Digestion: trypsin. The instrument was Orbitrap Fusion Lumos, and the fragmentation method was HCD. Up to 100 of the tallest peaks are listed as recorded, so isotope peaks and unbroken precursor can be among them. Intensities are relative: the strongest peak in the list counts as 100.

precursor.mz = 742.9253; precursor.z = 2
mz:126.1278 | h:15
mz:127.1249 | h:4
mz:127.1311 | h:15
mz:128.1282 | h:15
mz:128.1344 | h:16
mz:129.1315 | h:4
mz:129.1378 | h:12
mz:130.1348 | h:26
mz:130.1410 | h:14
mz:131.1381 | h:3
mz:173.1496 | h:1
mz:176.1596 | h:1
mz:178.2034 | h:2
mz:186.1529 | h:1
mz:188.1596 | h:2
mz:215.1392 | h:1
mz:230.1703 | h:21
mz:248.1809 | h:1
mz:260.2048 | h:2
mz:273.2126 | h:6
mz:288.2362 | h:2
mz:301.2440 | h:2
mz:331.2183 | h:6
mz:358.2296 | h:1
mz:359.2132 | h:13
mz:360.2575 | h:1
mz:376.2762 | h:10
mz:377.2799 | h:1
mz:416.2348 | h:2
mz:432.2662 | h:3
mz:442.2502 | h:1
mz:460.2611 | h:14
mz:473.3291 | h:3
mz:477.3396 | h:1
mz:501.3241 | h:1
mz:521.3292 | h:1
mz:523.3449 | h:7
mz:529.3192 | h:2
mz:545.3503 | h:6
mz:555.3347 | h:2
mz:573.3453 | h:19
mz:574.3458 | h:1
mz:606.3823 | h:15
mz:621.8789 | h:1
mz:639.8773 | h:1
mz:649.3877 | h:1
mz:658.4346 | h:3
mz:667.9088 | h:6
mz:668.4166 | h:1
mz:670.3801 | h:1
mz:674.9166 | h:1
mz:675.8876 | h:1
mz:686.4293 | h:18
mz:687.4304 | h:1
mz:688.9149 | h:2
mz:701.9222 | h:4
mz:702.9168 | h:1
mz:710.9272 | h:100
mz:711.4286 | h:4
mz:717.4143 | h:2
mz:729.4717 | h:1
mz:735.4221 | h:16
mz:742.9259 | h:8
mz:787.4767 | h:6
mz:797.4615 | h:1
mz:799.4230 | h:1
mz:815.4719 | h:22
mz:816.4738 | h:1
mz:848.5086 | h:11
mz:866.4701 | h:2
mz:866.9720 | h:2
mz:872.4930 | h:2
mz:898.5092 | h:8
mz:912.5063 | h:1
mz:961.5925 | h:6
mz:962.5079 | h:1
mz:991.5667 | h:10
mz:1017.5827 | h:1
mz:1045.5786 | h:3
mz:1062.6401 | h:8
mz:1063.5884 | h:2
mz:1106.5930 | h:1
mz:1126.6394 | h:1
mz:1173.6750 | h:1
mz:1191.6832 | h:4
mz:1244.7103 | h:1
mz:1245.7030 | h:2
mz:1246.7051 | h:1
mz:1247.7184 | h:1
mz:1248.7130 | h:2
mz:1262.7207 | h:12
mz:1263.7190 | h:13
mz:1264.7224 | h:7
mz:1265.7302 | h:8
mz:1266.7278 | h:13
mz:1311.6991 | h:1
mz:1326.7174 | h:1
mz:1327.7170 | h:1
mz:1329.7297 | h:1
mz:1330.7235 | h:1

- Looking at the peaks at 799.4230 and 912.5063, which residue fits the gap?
  Observed difference: 113.0833. Matching residue: leucine or isoleucine (L/I). Residue mass: 113.0841.

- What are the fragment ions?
  y1 +K(tmt) 376.2762, y2 +F 523.3449, y3 +M(ox) 670.3801, y4 +E 799.4230, y5 +L 912.5063, y7 +TL 1126.6394, b1 +(tmt)-E 359.2132, b2 +T 460.2611, b3 +L 573.3453, b4 +L 686.4293, b5 +E 815.4719, b6 +M(ox) 962.5079, y3-CH4SO 606.3823, y4-CH4SO 735.4221, y5-CH4SO 848.5086, y6-CH4SO 961.5925, y7-CH4SO 1062.6401, b2-H2O 442.2502, b3-H2O 555.3347, b5-H2O 797.4615, b6-CH4SO 898.5092, b7-CH4SO 1045.5786, a1 331.2183, a2 432.2662, a3 545.3503, a4 658.4346, a5 787.4767, precursor-CH4SO^2+ 710.9272, precursor^2+ 742.9259, intact tag 230.1703, tag reporter 126.1278, tag reporter 127.1249, tag reporter 127.1311, tag reporter 128.1282, tag reporter 128.1344, tag reporter 129.1315, tag reporter 129.1378, tag reporter 130.1348, tag reporter 130.1410, tag reporter 131.1381, y1 iso1 377.2799, b3 iso1 574.3458, b4 iso1 687.4304, precursor-CH4SO^2+ iso1 711.4286, b5 iso1 816.4738

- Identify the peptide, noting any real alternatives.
  (tmt)-ETLLEM(ox)FK(tmt) (high, 99%)

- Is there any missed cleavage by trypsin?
  None were missed.